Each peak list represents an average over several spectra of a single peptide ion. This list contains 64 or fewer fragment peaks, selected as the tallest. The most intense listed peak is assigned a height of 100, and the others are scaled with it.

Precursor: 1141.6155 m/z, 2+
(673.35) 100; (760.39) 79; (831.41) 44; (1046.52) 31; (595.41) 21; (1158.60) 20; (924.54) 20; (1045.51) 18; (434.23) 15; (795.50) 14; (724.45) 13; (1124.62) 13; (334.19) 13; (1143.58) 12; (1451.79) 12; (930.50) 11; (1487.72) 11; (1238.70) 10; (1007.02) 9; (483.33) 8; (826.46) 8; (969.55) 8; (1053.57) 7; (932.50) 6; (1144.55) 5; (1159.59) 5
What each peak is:
y4	434.23
b6	595.41
y7	673.35
b7	724.45
y8	760.39
b8	795.50
y9	831.41
b9	924.54
y10	930.50
y20 2+	1007.02
y11	1045.51
b10	1053.57
b11	1124.62
y12	1158.60
y12 iso1	1159.59
b14	1451.79
y15	1487.72
First choice: VVALLVEAEEALDVASPAATSAR (99%)
Modified residues: none; Calculated monoisotopic mass: 2281.2165 Da; Intensity explained: 80%; Bonds covered: 13 of 22

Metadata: The biological material was derived from Zea mays. Spectra were acquired by CID fragmentation.